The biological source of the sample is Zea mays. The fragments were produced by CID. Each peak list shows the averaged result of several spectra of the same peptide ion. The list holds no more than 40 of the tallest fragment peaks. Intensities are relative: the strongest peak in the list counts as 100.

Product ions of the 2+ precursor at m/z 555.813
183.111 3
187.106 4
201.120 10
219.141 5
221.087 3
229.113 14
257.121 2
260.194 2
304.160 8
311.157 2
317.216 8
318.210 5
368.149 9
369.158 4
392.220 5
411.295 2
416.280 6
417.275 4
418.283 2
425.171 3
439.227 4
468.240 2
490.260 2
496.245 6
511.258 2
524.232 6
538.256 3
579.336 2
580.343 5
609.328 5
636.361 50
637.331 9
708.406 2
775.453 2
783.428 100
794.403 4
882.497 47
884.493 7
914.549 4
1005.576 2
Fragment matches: a2 (201.120); internal GY (221.087); b2 (229.113); y2 (260.194); internal VFG (304.160); y3 (317.216); y7++ (392.220); y4 (416.280); y5 (579.336); y6 (636.361); y7 (783.428); b7 (794.403); y8 (882.497)
Potential peptides: {"DLVFGYVGIK": "high, 99%"}
Matched intensity: 71%; Order not fixed by the main ion series: D1-L2, I9-K10